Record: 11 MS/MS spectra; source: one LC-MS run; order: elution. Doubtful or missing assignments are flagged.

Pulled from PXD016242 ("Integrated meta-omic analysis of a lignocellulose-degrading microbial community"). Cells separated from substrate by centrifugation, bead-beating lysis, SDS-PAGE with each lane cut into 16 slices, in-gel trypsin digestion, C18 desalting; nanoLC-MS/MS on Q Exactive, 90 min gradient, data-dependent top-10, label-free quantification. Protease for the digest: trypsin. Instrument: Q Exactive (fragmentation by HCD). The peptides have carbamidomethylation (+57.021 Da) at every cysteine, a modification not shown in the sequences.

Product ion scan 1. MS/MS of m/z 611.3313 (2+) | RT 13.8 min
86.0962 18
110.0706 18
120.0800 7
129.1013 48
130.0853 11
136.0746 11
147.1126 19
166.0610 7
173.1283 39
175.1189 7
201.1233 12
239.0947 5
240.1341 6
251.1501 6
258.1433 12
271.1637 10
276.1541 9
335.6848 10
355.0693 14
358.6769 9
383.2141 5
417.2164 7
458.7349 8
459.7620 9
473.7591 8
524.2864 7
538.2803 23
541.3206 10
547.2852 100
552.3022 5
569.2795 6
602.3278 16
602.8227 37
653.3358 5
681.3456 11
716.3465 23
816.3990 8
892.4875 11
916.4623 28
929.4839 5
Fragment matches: none made
Assignment: unidentified

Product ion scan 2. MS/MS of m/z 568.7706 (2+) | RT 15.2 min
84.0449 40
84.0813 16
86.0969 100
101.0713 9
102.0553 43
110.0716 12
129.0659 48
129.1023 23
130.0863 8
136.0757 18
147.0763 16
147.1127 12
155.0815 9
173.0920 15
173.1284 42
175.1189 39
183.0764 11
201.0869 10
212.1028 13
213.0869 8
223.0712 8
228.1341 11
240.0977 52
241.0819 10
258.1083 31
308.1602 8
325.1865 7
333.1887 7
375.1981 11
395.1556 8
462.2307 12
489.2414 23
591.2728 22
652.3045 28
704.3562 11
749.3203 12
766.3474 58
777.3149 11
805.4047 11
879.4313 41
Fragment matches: [(175.1189, "y1"), (333.1887, "y3"), (462.2307, "y4"), (591.2728, "y5"), (704.3562, "y6"), (805.4047, "y7"), (201.0869, "b2"), (183.0764, "b2-H2O"), (102.0553, "a1"), (173.0920, "a2"), (84.0449, "E-H2O immonium"), (86.0969, "L/I immonium")]
Assignment: EAETLEEASR as its M+2 isotope
Conf.: 0.99
Protein's organism: Methanothermobacter thermautotrophicus

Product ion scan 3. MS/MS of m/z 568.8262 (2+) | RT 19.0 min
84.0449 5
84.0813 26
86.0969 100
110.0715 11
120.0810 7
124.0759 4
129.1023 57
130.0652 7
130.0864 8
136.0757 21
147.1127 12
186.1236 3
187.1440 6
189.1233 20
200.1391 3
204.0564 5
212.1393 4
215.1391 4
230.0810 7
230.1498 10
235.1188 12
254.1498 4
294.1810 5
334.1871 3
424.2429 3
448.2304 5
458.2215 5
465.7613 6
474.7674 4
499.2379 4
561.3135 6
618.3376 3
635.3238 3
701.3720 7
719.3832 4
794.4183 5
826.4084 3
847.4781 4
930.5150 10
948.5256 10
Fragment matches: [(189.1233, "y2"), (230.1498, "b2"), (847.4781, "b8"), (424.2429, "b8^2+"), (948.5256, "b9"), (474.7674, "b9^2+"), (212.1393, "b2-H2O"), (930.5150, "b9-H2O"), (465.7613, "b9-H2O^2+"), (187.1440, "internal TI-CO"), (215.1391, "internal TI"), (235.1188, "internal PH"), (334.1871, "internal PHV"), (448.2304, "internal PHVN"), (561.3135, "internal PHVNI"), (618.3376, "internal PHVNIG"), (84.0813, "K-NH3 immonium"), (86.0969, "L/I immonium"), (110.0715, "H immonium")]
Assignment: TKPHVNIGTIG
Conf.: 0.45

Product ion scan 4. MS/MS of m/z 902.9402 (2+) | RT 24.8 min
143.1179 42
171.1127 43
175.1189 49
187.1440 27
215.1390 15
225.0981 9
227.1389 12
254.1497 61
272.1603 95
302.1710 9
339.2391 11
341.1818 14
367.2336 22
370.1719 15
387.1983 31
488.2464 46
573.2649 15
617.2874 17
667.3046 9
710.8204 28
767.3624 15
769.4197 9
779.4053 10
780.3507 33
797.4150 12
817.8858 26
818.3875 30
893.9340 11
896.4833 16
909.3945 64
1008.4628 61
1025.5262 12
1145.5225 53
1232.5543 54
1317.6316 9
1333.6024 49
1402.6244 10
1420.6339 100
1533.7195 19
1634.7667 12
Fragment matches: [(175.1189, "y1"), (387.1983, "y3"), (488.2464, "y4"), (617.2874, "y5"), (780.3507, "y6"), (909.3945, "y7"), (1008.4628, "y8"), (1145.5225, "y9"), (573.2649, "y9^2+"), (1232.5543, "y10"), (1333.6024, "y11"), (667.3046, "y11^2+"), (1420.6339, "y12"), (710.8204, "y12^2+"), (1533.7195, "y13"), (767.3624, "y13^2+"), (1634.7667, "y14"), (817.8858, "y14^2+"), (171.1127, "b2"), (272.1603, "b3"), (797.4150, "b8"), (896.4833, "b9"), (1025.5262, "b10"), (1317.6316, "b12"), (370.1719, "y3-NH3"), (1402.6244, "y12-H2O"), (254.1497, "b3-H2O"), (367.2336, "b4-H2O"), (779.4053, "b8-H2O"), (143.1179, "a2"), (769.4197, "a8"), (893.9340, "precursor-H2O^2+"), (187.1440, "internal IT-CO"), (215.1390, "internal IT"), (225.0981, "internal SH"), (302.1710, "internal TIS"), (818.3875, "y14^2+ isotope")]
Assignment: GITISTSHVEYETPN(deam)R
Conf.: 0.98
Protein's organism: Tepidimicrobium xylanilyticum

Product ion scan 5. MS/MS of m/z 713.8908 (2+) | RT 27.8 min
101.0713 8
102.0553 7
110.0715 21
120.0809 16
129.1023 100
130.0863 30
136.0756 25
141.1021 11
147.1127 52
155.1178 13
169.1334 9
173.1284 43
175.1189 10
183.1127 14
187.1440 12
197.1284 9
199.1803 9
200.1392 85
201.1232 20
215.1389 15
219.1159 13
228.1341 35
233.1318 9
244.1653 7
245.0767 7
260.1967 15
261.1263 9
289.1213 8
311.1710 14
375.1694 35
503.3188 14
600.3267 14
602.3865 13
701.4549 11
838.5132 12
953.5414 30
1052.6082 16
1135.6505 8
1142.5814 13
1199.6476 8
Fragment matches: [(147.1127, "y1"), (260.1967, "y2"), (503.3188, "y5"), (602.3865, "y6"), (701.4549, "y7"), (838.5132, "y8"), (953.5414, "y9"), (1052.6082, "y10"), (1199.6476, "y11"), (600.3267, "y11^2+"), (228.1341, "b2"), (375.1694, "b3"), (129.1023, "y1-H2O"), (130.0863, "y1-NH3"), (1135.6505, "y11-CH4SO"), (311.1710, "b3-CH4SO"), (200.1392, "a2"), (187.1440, "internal TL-CO"), (197.1284, "internal TL-H2O"), (215.1389, "internal TL"), (233.1318, "internal IM(ox)-CO"), (261.1263, "internal IM(ox)"), (110.0715, "H immonium")]
Assignment: NIM(ox)VN(deam)HVVAATLK
Conf.: 0.99
Protein's organism: Methanothermobacter thermautotrophicus

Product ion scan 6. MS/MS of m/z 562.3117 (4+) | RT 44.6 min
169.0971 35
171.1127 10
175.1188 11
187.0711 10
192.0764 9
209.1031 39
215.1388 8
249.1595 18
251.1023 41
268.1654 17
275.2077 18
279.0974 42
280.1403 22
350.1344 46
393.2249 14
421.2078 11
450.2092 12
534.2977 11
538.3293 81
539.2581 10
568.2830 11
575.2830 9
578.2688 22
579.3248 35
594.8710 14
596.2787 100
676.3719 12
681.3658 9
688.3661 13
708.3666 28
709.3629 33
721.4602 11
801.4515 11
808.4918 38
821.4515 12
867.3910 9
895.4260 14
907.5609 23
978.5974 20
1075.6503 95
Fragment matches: none made
Assignment: none found

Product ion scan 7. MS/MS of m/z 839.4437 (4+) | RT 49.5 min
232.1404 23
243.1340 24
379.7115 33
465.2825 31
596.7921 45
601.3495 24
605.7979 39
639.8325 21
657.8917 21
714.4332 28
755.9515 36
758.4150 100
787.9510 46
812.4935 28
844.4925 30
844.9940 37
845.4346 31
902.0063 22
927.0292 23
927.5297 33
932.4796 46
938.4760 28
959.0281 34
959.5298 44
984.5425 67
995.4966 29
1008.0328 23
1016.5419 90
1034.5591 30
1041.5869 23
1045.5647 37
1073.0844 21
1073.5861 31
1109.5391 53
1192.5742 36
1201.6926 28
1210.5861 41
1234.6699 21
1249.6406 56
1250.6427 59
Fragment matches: none made
Assignment: no confident match

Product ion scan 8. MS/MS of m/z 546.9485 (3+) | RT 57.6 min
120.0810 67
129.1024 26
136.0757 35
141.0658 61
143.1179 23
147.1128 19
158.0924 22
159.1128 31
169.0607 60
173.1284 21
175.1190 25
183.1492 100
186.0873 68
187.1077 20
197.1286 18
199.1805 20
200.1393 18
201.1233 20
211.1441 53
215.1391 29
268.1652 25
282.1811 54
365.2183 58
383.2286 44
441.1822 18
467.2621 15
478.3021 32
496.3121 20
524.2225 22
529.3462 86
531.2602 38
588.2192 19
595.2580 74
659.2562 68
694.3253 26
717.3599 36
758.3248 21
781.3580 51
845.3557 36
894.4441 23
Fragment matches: [(147.1128, "y1"), (441.1822, "y3"), (588.2192, "y4"), (659.2562, "y5"), (758.3248, "y6"), (845.3557, "y7"), (186.0873, "b2"), (467.2621, "b5"), (129.1024, "y1-H2O"), (524.2225, "y4-CH4SO"), (595.2580, "y5-CH4SO"), (694.3253, "y6-CH4SO"), (781.3580, "y7-CH4SO"), (894.4441, "y8-CH4SO"), (169.0607, "b2-NH3"), (158.0924, "a2"), (282.1811, "internal PIA"), (383.2286, "internal PIAT"), (496.3121, "internal PIATI")]
Assignment: ANPIATILSVAM(ox)MM(diox)K
Conf.: 0.45
Alternatives: ANPIATILSVAM(ox)M(diox)MK (confidence 0.40); ANPIATILSVAMM(diox)M(ox)K (confidence 0.05)
The peaks do not settle the modification site.
Protein's organism: Acetivibrio thermocellus

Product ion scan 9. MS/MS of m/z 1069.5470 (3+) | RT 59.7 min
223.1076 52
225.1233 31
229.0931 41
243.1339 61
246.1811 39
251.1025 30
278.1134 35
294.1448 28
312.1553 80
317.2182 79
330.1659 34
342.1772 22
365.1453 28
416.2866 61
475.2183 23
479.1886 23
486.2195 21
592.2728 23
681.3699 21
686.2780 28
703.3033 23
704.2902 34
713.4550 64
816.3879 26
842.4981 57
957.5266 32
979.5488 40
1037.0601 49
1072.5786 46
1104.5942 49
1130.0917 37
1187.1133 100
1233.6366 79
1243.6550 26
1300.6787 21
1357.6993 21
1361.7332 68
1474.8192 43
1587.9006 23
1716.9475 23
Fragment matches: [(246.1811, "y2"), (317.2182, "y3"), (416.2866, "y4"), (713.4550, "y7"), (842.4981, "y8"), (957.5266, "y9"), (1104.5942, "y10"), (1233.6366, "y11"), (1361.7332, "y12"), (681.3699, "y12^2+"), (1474.8192, "y13"), (1587.9006, "y14"), (1716.9475, "y15"), (979.5488, "y18^2+"), (1037.0601, "y19^2+"), (1072.5786, "y20^2+"), (1130.0917, "y21^2+"), (1187.1133, "y22^2+"), (1243.6550, "y23^2+"), (1300.6787, "y24^2+"), (1357.6993, "y25^2+"), (243.1339, "b2"), (330.1659, "b3"), (225.1233, "b2-H2O"), (312.1553, "b3-H2O"), (475.2183, "b4-H2O"), (703.3033, "b6-H2O"), (704.2902, "b6-NH3"), (816.3879, "b7-H2O"), (223.1076, "internal SY-CO"), (229.0931, "internal NN"), (251.1025, "internal SY"), (278.1134, "internal YN"), (342.1772, "internal NNI"), (365.1453, "internal SYN"), (479.1886, "internal SYNN")]
Assignment: ELSYNNINDAN(deam)GAIEIIKEFDEPTVVAVK
Conf.: 0.99
Protein's organism: Acetivibrio thermocellus

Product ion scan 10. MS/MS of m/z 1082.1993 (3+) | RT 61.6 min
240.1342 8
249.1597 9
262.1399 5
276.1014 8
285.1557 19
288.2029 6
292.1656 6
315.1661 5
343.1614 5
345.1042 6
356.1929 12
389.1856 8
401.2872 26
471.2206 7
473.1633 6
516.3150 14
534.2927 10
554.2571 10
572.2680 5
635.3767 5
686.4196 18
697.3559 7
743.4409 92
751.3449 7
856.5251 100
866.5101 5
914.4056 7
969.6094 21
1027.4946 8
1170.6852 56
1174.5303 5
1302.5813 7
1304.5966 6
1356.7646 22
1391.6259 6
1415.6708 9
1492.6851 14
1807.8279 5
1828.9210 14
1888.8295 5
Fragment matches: [(288.2029, "y2"), (401.2872, "y3"), (516.3150, "y4"), (686.4196, "y6"), (743.4409, "y7"), (856.5251, "y8"), (969.6094, "y9"), (1170.6852, "y11"), (1356.7646, "y12"), (1828.9210, "y17"), (534.2927, "b4"), (697.3559, "b5"), (914.4056, "b7"), (1027.4946, "b8"), (1174.5303, "b9"), (1302.5813, "b10"), (1415.6708, "b11"), (249.1597, "a2"), (276.1014, "internal M(ox)Q"), (292.1656, "internal YK"), (315.1661, "internal SNI"), (343.1614, "internal LGGD"), (345.1042, "internal GGDD"), (356.1929, "internal QLGG"), (389.1856, "internal IM(ox)Q")]
Assignment: LYKEYGCIM(ox)QLGGDDQWSNILGGIDLIR as its M+1 isotope
Conf.: 0.98
Protein's organism: Acetivibrio thermocellus

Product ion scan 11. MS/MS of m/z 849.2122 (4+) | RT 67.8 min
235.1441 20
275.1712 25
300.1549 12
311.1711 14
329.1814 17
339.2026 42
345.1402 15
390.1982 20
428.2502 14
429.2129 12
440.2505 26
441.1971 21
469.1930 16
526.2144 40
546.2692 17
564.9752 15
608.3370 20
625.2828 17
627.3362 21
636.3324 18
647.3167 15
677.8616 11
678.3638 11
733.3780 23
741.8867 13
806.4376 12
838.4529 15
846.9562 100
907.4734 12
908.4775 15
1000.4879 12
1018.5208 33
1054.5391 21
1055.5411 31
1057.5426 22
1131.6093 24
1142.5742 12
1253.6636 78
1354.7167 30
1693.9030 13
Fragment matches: [(275.1712, "y3"), (390.1982, "y4"), (636.3324, "y6"), (806.4376, "y8"), (1057.5426, "y11"), (1253.6636, "y13"), (627.3362, "y13^2+"), (1354.7167, "y14"), (677.8616, "y14^2+"), (741.8867, "y15^2+"), (846.9562, "y17^2+"), (564.9752, "y17^3+"), (329.1814, "b3"), (428.2502, "b4"), (1018.5208, "b9"), (1131.6093, "b10"), (733.3780, "y15-NH3^2+"), (311.1711, "b3-H2O"), (339.2026, "internal PIQ"), (345.1402, "internal SEAG"), (440.2505, "internal PIQT"), (678.3638, "y14^2+ isotope")]
Assignment: ISQVQ(deam)YLGQLLSEAGIPIQTPVGGHAVFVDAGK
Conf.: 0.45
Alternatives: ISQVQYLGQ(deam)LLSEAGIPIQTPVGGHAVFVDAGK (confidence 0.35)
The peaks do not settle the modification site.